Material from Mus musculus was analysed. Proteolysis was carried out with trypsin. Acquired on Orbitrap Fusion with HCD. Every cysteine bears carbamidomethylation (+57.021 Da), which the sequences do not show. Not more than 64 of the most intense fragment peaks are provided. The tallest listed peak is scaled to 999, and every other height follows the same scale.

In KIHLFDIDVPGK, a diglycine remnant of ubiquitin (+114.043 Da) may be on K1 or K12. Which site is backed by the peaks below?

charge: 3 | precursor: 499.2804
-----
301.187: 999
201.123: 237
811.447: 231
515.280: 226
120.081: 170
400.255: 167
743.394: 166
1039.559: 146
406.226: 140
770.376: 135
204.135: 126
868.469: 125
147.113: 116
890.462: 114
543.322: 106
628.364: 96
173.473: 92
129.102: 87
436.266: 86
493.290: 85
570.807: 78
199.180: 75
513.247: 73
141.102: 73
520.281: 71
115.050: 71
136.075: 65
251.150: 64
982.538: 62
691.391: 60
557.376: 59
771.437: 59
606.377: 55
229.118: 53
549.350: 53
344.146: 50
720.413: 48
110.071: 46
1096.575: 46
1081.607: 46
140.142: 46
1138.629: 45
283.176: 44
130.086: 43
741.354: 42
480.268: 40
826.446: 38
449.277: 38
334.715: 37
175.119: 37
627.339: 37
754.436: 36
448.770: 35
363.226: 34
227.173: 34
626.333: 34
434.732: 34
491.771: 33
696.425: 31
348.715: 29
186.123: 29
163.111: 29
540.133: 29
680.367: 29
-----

Localization to K1 is in line with y3 at 301.187, y4 at 400.255 and y5 at 515.280; localization to K12 is not. Result: site K1, K[GG]IHLFDIDVPGK.

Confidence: 99%
Peak labels: 110.07: immonium H, 120.08: immonium F, 129.10: y1-18, 130.09: y1-17, 147.11: y1, 186.12: y2-18, 201.12: internal DI-28, 204.14: y2, 229.12: internal DI, 251.15: internal IH, 283.18: y3-18, 301.19: y3, 344.15: internal DID, 400.26: y4, 434.73: b6^2, 493.29: b3, 513.25: internal HLFD, 515.28: y5, 570.81: y10^2, 606.38: b4, 627.34: y11^2, 628.36: y6, 743.39: y7, 868.47: b6, 890.46: y8, 1096.58: b8